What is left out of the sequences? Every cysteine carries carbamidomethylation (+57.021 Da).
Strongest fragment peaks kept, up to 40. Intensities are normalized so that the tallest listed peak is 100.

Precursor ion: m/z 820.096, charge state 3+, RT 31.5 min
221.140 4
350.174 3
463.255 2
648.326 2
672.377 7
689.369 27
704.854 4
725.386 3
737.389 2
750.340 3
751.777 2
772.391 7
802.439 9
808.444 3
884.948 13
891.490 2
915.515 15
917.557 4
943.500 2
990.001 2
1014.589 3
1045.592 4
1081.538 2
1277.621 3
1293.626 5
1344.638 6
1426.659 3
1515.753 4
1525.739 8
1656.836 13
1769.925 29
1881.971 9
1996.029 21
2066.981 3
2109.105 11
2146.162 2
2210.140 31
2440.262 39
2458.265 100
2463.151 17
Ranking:
#1 TFTLNLPGHSM[Oxidation]QTVILPASDATK (strong, 90%)
Modifications: oxidation on M11
Formula: C108H176N28O35S
Explained intensity: 68%
Bond coverage: 9 of 22
Measured neutral mass: 2457.266 Da
Fragment matches:
ion	m/z
b_3	350.174
b_4	463.255
b_6-18	672.377
y_21^3+	737.389
b_14^2+	772.391
y_8	802.439
y_17^2+	884.948
y_9	915.515
y_19-17^2+	990.001
y_10	1014.589
b_13-18	1426.659
b_14-18	1525.739
b_15	1656.836
b_16	1769.925
y_18	1881.971
y_19	1996.029
y_20	2109.105
y_21-64	2146.162
y_21	2210.140
precursor	2458.265

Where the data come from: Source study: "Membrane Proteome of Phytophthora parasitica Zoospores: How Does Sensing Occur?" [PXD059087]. organism=Phytophthora nicotianae. Sample details: material: zoospore flagella membrane fraction; time: zoospore stage; medium: V8 liquid medium, then 2% water agar for 7 days, zoospores released in water; extract: membrane-enriched (Mem-PER), SDS-PAGE gel band in-gel tryptic digest. Enzyme: trypsin. Spectra were acquired on timsTOF Pro.